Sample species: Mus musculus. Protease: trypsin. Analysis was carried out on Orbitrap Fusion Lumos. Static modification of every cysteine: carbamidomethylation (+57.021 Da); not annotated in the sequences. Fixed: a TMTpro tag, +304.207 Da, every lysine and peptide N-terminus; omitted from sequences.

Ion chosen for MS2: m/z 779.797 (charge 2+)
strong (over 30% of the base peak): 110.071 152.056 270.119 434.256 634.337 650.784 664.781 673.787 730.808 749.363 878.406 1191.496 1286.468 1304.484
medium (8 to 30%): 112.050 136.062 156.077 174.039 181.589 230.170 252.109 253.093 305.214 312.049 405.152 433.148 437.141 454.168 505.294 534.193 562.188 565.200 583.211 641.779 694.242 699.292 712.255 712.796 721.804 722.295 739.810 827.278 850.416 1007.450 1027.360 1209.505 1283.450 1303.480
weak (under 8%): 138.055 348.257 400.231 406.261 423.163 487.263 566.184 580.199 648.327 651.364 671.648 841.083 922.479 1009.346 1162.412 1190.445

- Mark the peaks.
  270.119,y2 +HN
434.256,b1 +E
505.294,b2 +A
634.337,b3 +E
749.363,b4 +D
878.406,b5 +E
1007.450,b6 +E
252.109,y2-H2O
253.093,y2-NH3
454.168,y4-H3PO4
583.211,y5-H3PO4
712.255,y6-H3PO4
827.278,y7-H3PO4
1027.360,y9-H3PO4
1191.496,b8-H3PO4
664.781,b9-H3PO4(2+)
406.261,a1
850.416,a5
730.808,parent-H3PO4(2+)
110.071,immonium H
305.214,intact tag

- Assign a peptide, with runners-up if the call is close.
  EAEDEES[Phospho]DHN
Confidence: 99%
Other contenders: none close

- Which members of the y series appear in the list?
  y2.

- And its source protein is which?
  Eukaryotic translation initiation factor 4 gamma 1 (Eif4g1, Q6NZJ6), residues 1591 to 1600.

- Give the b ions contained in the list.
  b1, b2, b3, b4, b5 and b6.